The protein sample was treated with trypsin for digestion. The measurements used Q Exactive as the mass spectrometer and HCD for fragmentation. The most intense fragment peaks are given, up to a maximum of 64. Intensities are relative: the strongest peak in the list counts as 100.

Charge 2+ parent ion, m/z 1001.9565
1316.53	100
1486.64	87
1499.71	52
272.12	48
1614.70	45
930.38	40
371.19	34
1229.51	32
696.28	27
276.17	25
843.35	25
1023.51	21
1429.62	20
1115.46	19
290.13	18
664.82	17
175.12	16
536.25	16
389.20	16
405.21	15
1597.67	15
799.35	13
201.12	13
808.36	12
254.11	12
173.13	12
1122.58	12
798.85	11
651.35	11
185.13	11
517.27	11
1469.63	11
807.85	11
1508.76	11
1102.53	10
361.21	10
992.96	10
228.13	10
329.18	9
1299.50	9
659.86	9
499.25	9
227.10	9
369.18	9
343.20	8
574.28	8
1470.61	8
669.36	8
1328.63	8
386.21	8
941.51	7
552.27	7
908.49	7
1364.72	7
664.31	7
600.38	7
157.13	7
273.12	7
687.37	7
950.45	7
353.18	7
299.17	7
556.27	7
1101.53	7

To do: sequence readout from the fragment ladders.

Converting the precursor at m/z 1001.9565 (2+) to neutral mass gives 2001.898 Da.

Start at 19.018 (water plus a proton) and follow the y series from the C-terminus:
y1 175.12: +156.10 = R
y2 276.17: +101.05 = T
y3 405.21: +129.04 = E
y4 536.25: +131.04 = M
y5 696.28: +160.03 = C(+57.02)
y6 843.35: +147.07 = F
y7 930.38: +87.03 = S
y9 1115.46: +185.08 = possibly A + N, or G + Q
y10 1229.51: +114.05 = N
y11 1316.53: +87.02 = S
y12 1429.62: +113.09 = L/I
y13 1486.64: +57.02 = G
y14 1614.70: +128.06 = Q
Last y -> MH+ (whole peptide): 388.21 = unidentified residues

b fragments, read from the N-terminus, starting with one proton (1.007):
b ion 290.13: +289.12 = unidentified residues
b ion 389.20: +99.07 = V
b ion 517.27: +128.07 = Q
b ion 574.28: +57.01 = G
b ion 687.37: +113.09 = L/I

Result: [289.12]VQGLSN[185.08]SFC(cam)METR, incomplete where a mass is shown. Leu and Ile weigh the same, so both are written L.

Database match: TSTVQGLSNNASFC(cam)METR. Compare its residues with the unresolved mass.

TST weighs 289.127, for the gap of 289.12.
NA weighs 185.080, for the gap of 185.08.
The peptide's calculated mass is 2001.888 Da.

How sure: firm, 99%
Explained peaks:
173.13 → TV-CO internal
175.12 → y1
201.12 → TV internal
228.13 → VQ internal
272.12 → b3-H2O
276.17 → y2
290.13 → b3
299.17 → QGL internal
329.18 → TVQ internal
361.21 → a4
371.19 → b4-H2O
386.21 → TVQG internal
389.20 → b4
405.21 → y3
499.25 → b5-H2O
517.27 → b5
536.25 → y4
556.27 → b6-H2O
574.28 → b6
669.36 → b7-H2O
687.37 → b7
696.28 → y5
798.85 → y14-H2O^2+
799.35 → y14-NH3^2+
807.85 → y14^2+
808.36 → y14^2+ 13C
843.35 → y6
930.38 → y7
1115.46 → y9
1229.51 → y10
1299.50 → y11-NH3
1316.53 → y11
1429.62 → y12
1486.64 → y13
1597.67 → y14-NH3
1614.70 → y14